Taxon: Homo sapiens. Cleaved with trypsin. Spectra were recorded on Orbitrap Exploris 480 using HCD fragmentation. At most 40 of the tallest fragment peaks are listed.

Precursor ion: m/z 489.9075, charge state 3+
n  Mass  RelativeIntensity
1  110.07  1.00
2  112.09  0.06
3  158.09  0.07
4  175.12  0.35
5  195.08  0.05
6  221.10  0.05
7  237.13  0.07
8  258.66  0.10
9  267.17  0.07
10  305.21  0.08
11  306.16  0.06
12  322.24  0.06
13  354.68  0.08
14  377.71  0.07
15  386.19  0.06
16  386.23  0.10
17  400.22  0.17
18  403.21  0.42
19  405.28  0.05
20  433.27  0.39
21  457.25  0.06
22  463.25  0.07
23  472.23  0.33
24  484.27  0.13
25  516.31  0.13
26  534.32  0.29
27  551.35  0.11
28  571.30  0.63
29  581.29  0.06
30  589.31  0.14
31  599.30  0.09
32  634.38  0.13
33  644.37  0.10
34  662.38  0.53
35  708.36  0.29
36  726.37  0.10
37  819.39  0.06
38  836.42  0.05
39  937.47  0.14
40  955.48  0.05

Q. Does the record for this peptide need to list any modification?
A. Yes, this peptide carries a TMTpro tag on the N-terminus and phosphorylation on S6.

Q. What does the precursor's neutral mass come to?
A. 1466.701 Da. Working: subtract the proton mass 1.00728 from the m/z, then multiply by 3.

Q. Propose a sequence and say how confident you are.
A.
- [TMTpro]-QTQHVS[Phospho]PMR: 99%

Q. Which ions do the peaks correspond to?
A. H immonium = 110.07, R-NH3 immonium = 112.09, y1-NH3 = 158.09, y1 = 175.12, int. HV = 237.13, tag ion = 305.21, y2 = 306.16, y6-H3PO4²⁺ = 354.68, y3-NH3 = 386.19, b4²⁺ = 400.22, y3 = 403.21, a1 = 405.28, b1 = 433.27, precursor-H3PO4³⁺ = 457.25, y4-H3PO4 = 472.23, b6-H3PO4²⁺ = 484.27, b2-H2O = 516.31, b2 = 534.32, y5-H3PO4 = 571.30, a3 = 634.38, b3-H2O = 644.37, b3 = 662.38, y6-H3PO4 = 708.36, y7-H3PO4 = 836.42, y8-H3PO4 = 937.47

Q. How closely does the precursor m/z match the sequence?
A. The theoretical value, m/z 489.9081, yields a relative error of -1.3 ppm.

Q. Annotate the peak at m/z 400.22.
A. The peak at m/z 400.22 belongs to b4²⁺, i.e. the first 4 residues (QTQH), charge 2+.